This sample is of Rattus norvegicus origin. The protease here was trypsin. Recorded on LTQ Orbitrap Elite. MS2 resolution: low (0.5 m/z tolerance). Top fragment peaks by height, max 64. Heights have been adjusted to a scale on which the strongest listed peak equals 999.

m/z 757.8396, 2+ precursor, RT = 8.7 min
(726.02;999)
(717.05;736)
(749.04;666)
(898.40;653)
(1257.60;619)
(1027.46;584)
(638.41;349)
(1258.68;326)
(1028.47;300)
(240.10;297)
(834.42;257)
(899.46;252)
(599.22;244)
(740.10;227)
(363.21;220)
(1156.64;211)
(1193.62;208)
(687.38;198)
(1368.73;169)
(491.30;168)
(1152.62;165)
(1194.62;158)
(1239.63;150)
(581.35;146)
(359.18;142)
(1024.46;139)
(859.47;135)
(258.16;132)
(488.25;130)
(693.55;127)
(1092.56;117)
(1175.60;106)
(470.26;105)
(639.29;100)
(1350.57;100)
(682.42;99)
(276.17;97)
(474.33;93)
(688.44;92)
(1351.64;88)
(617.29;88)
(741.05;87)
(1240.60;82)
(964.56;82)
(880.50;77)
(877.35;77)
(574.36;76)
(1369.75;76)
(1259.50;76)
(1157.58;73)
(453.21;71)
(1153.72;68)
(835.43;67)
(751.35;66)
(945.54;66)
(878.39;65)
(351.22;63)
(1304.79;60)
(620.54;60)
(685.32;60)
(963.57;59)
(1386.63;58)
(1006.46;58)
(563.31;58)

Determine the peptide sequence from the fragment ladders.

With m/z 757.8396 and charge 2+, the precursor has a neutral mass of 1513.665 Da.

y ions read from the C-terminal end; the starting point is water plus a proton (19.018):
y2 276.17: +257.15 = a gap that could be A + W, or E + K/Q, or R + T
y3 363.21: +87.04 = S
y4 491.30: +128.09 = K/Q
y5 638.41: +147.11 = possibly F, or M(+15.99)
y6 751.35: +112.94 = L/I
y7 898.40: +147.05 = possibly F, or M(+15.99)
y8 1027.46: +129.06 = E
y9 1156.64: +129.18 = E
y10 1257.60: +100.96 = T
Delta (MH+ - last y): 257.07 = a gap that could be A + W, or E + K/Q, or R + T

b series, N-terminal residue first, counted from a proton (1.007):
b2 258.16: +257.15 = a gap that could be A + W, or E + K/Q, or R + T
b3 359.18: +101.02 = T
b4 488.25: +129.07 = E
b5 617.29: +129.04 = E
b7 877.35: +260.06 = a gap that could be E + M, or F + L/I, or L/I + M(+15.99), or P + Y
b8 1024.46: +147.11 = possibly F, or M(+15.99)
b9 1152.62: +128.16 = K/Q
b10 1239.63: +87.01 = S
Interval from the last b ion to the full peptide (MH+ less H2O): 257.03 = a gap that could be A + W, or E + K/Q, or R + T

From these steps alone: {257.15}TEE{147.05}L{147.11}(K/Q)S{257.15}. Mass does not tell L from I, so L stands for either.

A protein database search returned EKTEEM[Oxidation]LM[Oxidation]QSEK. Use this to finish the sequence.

- EK: calculated 257.138, observed 257.15
- M[Oxidation]: calculated 147.035, observed 147.05
- M[Oxidation]: calculated 147.035, observed 147.11
- EK: calculated 257.138, observed 257.15
Peptide mass: 1513.664 Da (calculated).

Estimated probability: 0.99
Interpreted peaks: 276.17 -> y2; 363.21 -> y3; 491.30 -> y4; 638.41 -> y5; 751.35 -> y6; 898.40 -> y7; 1027.46 -> y8; 1156.64 -> y9; 1257.60 -> y10; 693.55 -> y11^2; 258.16 -> b2; 359.18 -> b3; 488.25 -> b4; 617.29 -> b5; 877.35 -> b7; 1024.46 -> b8; 1152.62 -> b9; 1239.63 -> b10; 474.33 -> y4-NH3; 880.50 -> y7-H2O; 240.10 -> b2-H2O; 470.26 -> b4-H2O; 599.22 -> b5-H2O; 859.47 -> b7-H2O; 1006.46 -> b8-H2O; 1350.57 -> b11-H2O; 1368.73 -> b11 or y11-NH3; 749.04 -> precursor-H2O^2; 639.29 -> y5 13C; 899.46 -> y7 13C; 1028.47 -> y8 13C; 1153.72 -> b9 13C; 1157.58 -> y9 13C; 1240.60 -> b10 13C; 1258.68 -> y10 13C